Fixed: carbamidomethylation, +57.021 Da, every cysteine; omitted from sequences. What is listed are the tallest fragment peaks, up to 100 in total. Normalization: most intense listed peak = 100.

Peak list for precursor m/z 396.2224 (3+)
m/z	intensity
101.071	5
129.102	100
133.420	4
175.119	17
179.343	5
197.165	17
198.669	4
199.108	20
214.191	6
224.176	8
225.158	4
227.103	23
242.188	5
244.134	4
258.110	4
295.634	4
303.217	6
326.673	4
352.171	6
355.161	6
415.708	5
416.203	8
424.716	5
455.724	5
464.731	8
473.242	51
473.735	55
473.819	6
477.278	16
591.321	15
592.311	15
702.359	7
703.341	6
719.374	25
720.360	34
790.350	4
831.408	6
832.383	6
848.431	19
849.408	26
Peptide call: KIPEQNSSKR (confidence 99%)
Mods: none
Molecular formula: C49H87N17O17
Monoisotopic mass: 1185.6466 Da
Intensity explained: 38%
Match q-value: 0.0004
Precursor neutral mass: 1185.645 Da
Order taken from the database: K1-I2
Explained peaks: 101.071 (imm Q), 175.119 (y1+), 214.191 (a2+), 224.176 (b2-H2O+), 225.158 (b2-NH3+), 242.188 (b2+), 303.217 (y2+), 355.161 (internal-PEQ), 415.708 (y7-H2O++), 416.203 (y7-NH3++), 424.716 (y7++), 464.731 (y8-NH3++), 473.242 (y8++), 477.278 (y4+), 591.321 (y5+), 702.359 (y6-NH3+), 719.374 (y6+), 831.408 (y7-NH3+), 848.431 (y7+)

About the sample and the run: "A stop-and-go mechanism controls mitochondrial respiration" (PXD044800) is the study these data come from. The sample material stems from Saccharomyces cerevisiae. Mitochondria solubilised in digitonin for blue-native PAGE slices, or in Laemmli buffer for SDS-PAGE sections; in-gel tryptic digestion; nano-LC C18 reversed phase; Orbitrap Exploris 480, positive mode, data-dependent HCD MS/MS, label-free. Conditions of this sample: material: mitochondria. The digesting enzyme was trypsin. Acquisition instrument: Orbitrap Exploris 480.